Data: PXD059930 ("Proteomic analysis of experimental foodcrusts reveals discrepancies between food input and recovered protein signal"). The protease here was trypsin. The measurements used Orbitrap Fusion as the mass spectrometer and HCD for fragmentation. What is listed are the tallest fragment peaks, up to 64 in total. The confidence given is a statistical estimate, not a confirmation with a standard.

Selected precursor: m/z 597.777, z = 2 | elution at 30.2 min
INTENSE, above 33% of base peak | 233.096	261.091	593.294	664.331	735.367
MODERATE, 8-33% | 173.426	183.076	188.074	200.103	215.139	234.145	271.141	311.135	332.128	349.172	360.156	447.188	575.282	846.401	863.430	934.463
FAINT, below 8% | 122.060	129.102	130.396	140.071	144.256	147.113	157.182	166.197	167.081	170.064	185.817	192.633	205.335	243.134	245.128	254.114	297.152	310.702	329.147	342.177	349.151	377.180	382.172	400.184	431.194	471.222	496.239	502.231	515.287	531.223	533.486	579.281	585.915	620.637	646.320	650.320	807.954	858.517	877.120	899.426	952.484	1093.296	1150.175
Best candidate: MEAQAAPFDSK, almost certain
Mods: none | Formula: C51H79N13O18S | Explained intensity: 76% | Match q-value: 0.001 | Neutral mass: 1193.539 Da
What each peak is: 129.102 (y1-H2O); 147.113 (y1); 200.103 (AQ internal); 233.096 (a2); 234.145 (y2); 245.128 (PF internal); 261.091 (b2); 271.141 (AQA internal); 297.152 (y5²⁺); 311.135 (EAQ-H2O internal); 329.147 (EAQ internal); 332.128 (b3); 342.177 (AQAA internal); 349.172 (y3); 360.156 (PFD internal); 400.184 (EAQA internal); 431.194 (APFD internal); 447.188 (PFDS internal); 496.239 (y4); 531.223 (b5); 575.282 (y5-H2O); 593.294 (y5); 646.320 (y6-H2O); 664.331 (y6); 735.367 (y7); 846.401 (y8-NH3); 863.430 (y8); 934.463 (y9)